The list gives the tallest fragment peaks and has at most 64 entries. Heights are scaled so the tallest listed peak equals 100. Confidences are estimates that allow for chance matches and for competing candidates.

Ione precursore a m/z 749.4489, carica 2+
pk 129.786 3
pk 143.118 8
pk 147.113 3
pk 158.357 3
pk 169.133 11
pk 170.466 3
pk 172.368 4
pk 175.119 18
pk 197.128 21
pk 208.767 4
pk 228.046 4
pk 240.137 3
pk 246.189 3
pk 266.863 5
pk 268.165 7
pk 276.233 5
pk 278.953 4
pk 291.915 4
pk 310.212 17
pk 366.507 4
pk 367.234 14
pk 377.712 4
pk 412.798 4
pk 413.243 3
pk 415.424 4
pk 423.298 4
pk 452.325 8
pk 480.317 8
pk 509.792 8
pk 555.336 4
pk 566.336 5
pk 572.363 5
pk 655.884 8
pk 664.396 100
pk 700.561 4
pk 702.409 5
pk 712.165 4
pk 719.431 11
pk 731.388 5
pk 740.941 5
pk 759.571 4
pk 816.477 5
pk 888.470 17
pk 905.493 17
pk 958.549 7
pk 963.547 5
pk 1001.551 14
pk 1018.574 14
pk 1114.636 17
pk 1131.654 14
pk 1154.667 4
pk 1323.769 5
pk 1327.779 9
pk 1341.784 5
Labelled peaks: y(1) (175.119) | y(5) (572.363) | y(6) (719.431) | y(8) (905.493) | y(9) (1018.574) | y(9)^2+ (509.792) | y(10) (1131.654) | y(10)^2+ (566.336) | y(12) (1327.779) | y(12)^2+ (664.396) | b(3) (268.165) | b(4) (367.234) | b(5) (480.317) | b(13) (1323.769) | y(5)-17 (555.336) | y(6)-17 (702.409) | y(8)-17 (888.470) | y(9)-17 (1001.551) | y(10)-17 (1114.636) | y(12)-17^2+ (655.884) | a(2) (143.118) | a(5) (452.325) | p-17^2+ (740.941) | internal PV-28 (169.133) | internal PV (197.128) | internal IPV (310.212) | internal IPVL (423.298)
Assignment: GIPVLLGEFGAIRR (prob. 99%)
Modified residues: none; Monoisotopic mass: 1496.8827 Da; Matched intensity: 77%; Stretches of unproven order: G1-I2, G7-E8, G10-R13

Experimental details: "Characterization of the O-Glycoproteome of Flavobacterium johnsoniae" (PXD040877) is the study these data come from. Sample origin: Flavobacterium johnsoniae UW101. Conditions of this sample: strain: UW101; extract: SDS-PAGE gel bands, trypsin digest. The proteins underwent trypsin digestion. Measured on Orbitrap Fusion Lumos.